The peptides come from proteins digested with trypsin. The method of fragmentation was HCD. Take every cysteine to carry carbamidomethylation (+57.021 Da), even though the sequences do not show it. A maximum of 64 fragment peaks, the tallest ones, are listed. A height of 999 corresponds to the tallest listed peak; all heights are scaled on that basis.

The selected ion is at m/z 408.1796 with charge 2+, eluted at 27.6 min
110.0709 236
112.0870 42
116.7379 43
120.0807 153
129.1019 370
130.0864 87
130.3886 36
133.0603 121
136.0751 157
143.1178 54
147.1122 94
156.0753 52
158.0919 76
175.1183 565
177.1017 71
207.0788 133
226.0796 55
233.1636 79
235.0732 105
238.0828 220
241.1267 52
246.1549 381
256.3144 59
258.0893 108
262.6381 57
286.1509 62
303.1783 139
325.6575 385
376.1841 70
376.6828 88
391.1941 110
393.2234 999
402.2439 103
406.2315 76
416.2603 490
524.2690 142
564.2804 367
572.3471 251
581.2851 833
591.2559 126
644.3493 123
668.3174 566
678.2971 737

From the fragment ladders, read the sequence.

Precursor m/z = 408.1796, charge = 2+, neutral mass = 814.345 Da.

From a start of water plus a proton (19.018), the y ions read from the C-terminal end:
y1 175.1183: +156.1005 = R
y2 246.1549: +71.0366 = A
y3 393.2234: +147.0685 = F
y4 524.2690: +131.0456 = M
y5 581.2851: +57.0161 = G
y6 668.3174: +87.0323 = S
Interval from the last y ion to the full peptide (MH+): 147.03 = M(+15.99)

The match is the peptide M[+15.9949]SGMFAR. Its calculated mass is 814.347 Da.

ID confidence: 0.99
Peaks accounted for: 393.2234: y3 | 581.2851: y5 | 668.3174: y6 | 175.1183: y1 | 325.6575: y6-H2O 2+ | 246.1549: y2 | 120.0807: imm. F | 524.2690: y4 | 207.0788: a2 | 235.0732: b2 | 158.0919: y1-NH3 | 262.6381: y4 2+ | 112.0870: imm. R-NH3